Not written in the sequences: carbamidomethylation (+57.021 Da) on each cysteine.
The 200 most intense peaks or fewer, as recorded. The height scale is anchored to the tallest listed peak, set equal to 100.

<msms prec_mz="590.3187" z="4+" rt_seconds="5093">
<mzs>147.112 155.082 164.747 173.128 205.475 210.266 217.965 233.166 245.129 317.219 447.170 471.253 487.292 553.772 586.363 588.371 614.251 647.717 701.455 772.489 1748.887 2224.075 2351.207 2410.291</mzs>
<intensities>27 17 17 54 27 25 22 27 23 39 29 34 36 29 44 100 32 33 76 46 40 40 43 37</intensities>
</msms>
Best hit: IKGGDPAEEAFLEGATALGLTGLK, probability 0.90
Modifications: none
Chemical formula: C105H172N26O35
Monoisotopic mass: 2357.2478 Da
Mass error: -0.9 ppm
Organism: Madurella mycetomatis
Precursor neutral mass: 2357.246 Da
Identified fragments:
y1	147.112
y3	317.219
b5	471.253
y6	588.371
y7	701.455
y8	772.489

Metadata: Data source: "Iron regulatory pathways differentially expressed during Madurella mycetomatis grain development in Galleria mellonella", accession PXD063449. organism=Madurella mycetomatis. Digestion of the proteins employed trypsin. Fragmentation was carried out by HCD, with Q Exactive as the instrument.